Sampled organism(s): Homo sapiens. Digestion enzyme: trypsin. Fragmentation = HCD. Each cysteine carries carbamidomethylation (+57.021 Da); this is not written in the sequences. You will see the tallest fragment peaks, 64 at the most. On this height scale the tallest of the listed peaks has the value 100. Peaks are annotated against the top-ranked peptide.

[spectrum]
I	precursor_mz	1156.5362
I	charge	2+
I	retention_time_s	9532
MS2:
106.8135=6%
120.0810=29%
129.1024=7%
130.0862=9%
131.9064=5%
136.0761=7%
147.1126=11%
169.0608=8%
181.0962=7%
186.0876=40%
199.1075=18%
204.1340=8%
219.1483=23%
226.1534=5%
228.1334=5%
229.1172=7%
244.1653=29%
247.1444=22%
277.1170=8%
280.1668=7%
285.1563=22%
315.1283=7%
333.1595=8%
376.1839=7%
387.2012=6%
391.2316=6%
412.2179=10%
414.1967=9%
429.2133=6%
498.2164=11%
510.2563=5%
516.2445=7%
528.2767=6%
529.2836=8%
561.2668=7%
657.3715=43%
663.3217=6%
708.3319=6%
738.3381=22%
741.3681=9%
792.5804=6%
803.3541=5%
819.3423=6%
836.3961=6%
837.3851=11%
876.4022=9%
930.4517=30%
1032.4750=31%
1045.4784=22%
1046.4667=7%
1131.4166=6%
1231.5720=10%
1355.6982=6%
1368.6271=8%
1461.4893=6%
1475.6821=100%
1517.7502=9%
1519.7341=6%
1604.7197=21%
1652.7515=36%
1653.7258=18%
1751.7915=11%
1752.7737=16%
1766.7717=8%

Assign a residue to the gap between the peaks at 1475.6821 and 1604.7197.
The gap is 129.0376, which matches glutamate (E), residue mass 129.0426.

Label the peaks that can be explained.
147.1126,y1 +K
657.3715,y6
930.4517,y9 +SGE
1045.4784,y10 +D
1231.5720,y11 +W
1475.6821,y13 +PF
738.3381,y13^2+
1604.7197,y14 +E
1751.7915,y15 +F
876.4022,y15^2+
186.0876,b2 +GQ
285.1563,b3 +V
414.1967,b4 +E
561.2668,b5 +F
708.3319,b6 +F
837.3851,b7 +E
1752.7737,b15
129.1024,y1-H2O
130.0862,y1-NH3
169.0608,b2-NH3
228.1334,int(QV)
229.1172,int(VE)
277.1170,int(EF)
376.1839,int(VEF)
120.0810,immonium F

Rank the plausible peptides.
GQVEFFEPFWDSGEPRAGEK
Certainty: 99%